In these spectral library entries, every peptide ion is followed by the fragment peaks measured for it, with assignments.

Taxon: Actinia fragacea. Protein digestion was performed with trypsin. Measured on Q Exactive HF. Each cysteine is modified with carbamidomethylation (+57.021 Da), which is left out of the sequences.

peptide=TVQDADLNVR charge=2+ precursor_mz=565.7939
{101.071, 21} <imm. Q>;
{102.055, 5};
{110.071, 14};
{112.087, 7} <imm. R-NH3>;
{115.086, 6};
{116.070, 3};
{120.081, 22};
{127.086, 6};
{128.107, 4};
{129.102, 24};
{130.086, 8};
{133.043, 4};
{136.075, 22};
{147.112, 10};
{155.081, 5};
{157.108, 4} <y1-H2O>;
{157.133, 7};
{158.092, 7} <y1-NH3>;
{173.128, 100} <a2>;
{175.118, 32} <y1>;
{183.112, 4} <b2-H2O>;
{185.128, 8};
{193.097, 11};
{201.123, 22} <b2>;
{221.091, 6};
{227.066, 3};
{228.134, 4} <int(VQ)>;
{244.092, 8} <int(QD)>;
{270.107, 3};
{274.187, 6} <y2>;
{284.171, 3};
{298.102, 3};
{305.160, 4};
{322.186, 24};
{358.141, 5};
{388.229, 13} <y3>;
{413.128, 4};
{451.228, 12};
{456.729, 26} <y8-H2O(2+)>;
{501.313, 32} <y4>;
{557.240, 13};
{577.291, 6};
{608.296, 4};
{616.340, 16} <y5>;
{663.252, 7};
{678.337, 15};
{680.279, 18};
{687.376, 28} <y6>;
{702.340, 5};
{715.373, 6};
{754.403, 3};
{781.325, 4};
{792.294, 3};
{802.402, 37} <y7>;
{809.322, 13};
{821.367, 4};
{825.409, 7};
{846.403, 3};
{847.387, 6};
{912.445, 17} <y8-H2O>;
{913.434, 17} <y8-NH3>;
{930.460, 46} <y8>;
{974.404, 6};
{1071.450, 3}
P(correct): 0.99

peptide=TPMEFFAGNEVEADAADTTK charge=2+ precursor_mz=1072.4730
{104.053, 22} <imm. M>;
{120.080, 8} <imm. F>;
{147.112, 8} <y1>;
{171.112, 16} <a2>;
{187.107, 34};
{199.107, 20} <b2>;
{201.105, 9} <int(PM-CO)>;
{213.159, 8};
{227.174, 13};
{229.100, 11} <int(PM)>;
{248.160, 9} <y2>;
{261.090, 9} <int(ME)>;
{262.150, 33};
{300.191, 100};
{312.137, 12} <b3-H2O>;
{326.243, 7};
{330.147, 15} <b3>;
{349.208, 19} <y3>;
{358.142, 34} <int(PME)>;
{377.176, 13};
{385.279, 8};
{395.264, 15};
{408.157, 8} <int(MEF)>;
{413.274, 50};
{431.194, 9} <a4>;
{441.178, 8} <b4-H2O>;
{459.189, 50} <b4>;
{464.233, 17} <y4>;
{505.210, 18} <int(PMEF)>;
{512.342, 8};
{535.271, 18} <y5>;
{563.240, 15};
{578.261, 18} <a5>;
{588.246, 14} <b5-H2O>;
{606.255, 27} <b5>;
{606.307, 33} <y6>;
{721.335, 21} <y7>;
{725.328, 12} <a6>;
{735.314, 12} <b6-H2O>;
{753.325, 14} <b6>;
{773.329, 12};
{792.371, 28} <y8>;
{824.361, 8} <b7>;
{839.383, 11};
{921.413, 25} <y9>;
{1020.481, 24} <y10>;
{1041.484, 10};
{1149.519, 16} <y11>;
{1155.487, 12};
{1156.490, 13};
{1263.564, 13} <y12>;
{1318.542, 8};
{1319.548, 12};
{1320.587, 62} <y13>;
{1391.625, 57} <y14>;
{1448.587, 7};
{1538.688, 31} <y15>;
{1544.650, 28};
{1545.647, 77};
{1631.681, 24};
{1632.679, 75};
{1685.765, 21} <y16>;
{1731.747, 21};
{1844.817, 8}
P(correct): 0.99